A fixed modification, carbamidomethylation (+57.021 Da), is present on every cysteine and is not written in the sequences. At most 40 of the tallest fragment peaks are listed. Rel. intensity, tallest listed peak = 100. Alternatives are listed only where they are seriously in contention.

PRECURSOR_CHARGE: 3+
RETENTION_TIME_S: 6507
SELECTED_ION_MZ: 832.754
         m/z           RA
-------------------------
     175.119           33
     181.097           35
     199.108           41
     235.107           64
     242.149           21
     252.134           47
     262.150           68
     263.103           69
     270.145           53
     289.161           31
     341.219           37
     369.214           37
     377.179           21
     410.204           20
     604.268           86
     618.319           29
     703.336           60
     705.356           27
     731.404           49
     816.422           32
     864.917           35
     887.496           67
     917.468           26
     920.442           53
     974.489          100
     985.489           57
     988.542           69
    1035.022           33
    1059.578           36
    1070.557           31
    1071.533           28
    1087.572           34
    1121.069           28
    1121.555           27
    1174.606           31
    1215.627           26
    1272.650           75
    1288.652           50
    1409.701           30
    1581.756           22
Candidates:
1. ASPTAVLQFGDHGGAIGTLVGEENR (99%)
PTMs: none | Calculated monoisotopic mass: 2495.2405 Da | Backbone bonds with an ion: 15 of 24 | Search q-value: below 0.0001 | Organism: Cupriavidus metallidurans | Observed mass: 2495.240 Da
Peak labels:
ion	m/z
y9	974.489
y5	604.268
y13	1272.650
y6	703.336
y19^2	985.489
int(PTA)	270.145
y18-17^2	920.442
int(PTA-18)	252.134
int(PT)	199.108
int(VLQ)	341.219
int(PTAV)	369.214
y17^2	864.917
int(PT-18)	181.097
y10	1087.572
y1	175.119
y20^2	1035.022
y7	816.422
y2	289.161
y22^2	1121.069
y8	917.468
y12	1215.627
y16	1581.756
int(LQ)	242.149
b5-18	410.204
Apparently also in the isolation window: DFINDATGVIQIDSR (2+), giving y2 262.150, b2 263.103, y3 377.179, y5 618.319, y6 731.404, y8 887.496, y9 988.542, y10 1059.578, y11 1174.606, y12 1288.652

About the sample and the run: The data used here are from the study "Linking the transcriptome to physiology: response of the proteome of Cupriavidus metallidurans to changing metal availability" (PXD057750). The origin of the sample is Cupriavidus metallidurans CH34. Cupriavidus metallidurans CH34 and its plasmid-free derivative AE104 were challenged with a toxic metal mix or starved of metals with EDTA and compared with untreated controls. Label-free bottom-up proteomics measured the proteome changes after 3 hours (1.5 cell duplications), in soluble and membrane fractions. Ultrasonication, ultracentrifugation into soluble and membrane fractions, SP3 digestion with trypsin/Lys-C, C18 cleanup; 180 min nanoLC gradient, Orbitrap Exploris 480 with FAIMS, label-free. Conditions of this sample: medium: Tris-buffered mineral salt medium with sodium gluconate. For digestion, trypsin was used. Instrument: Orbitrap Exploris 480; fragmentation: HCD.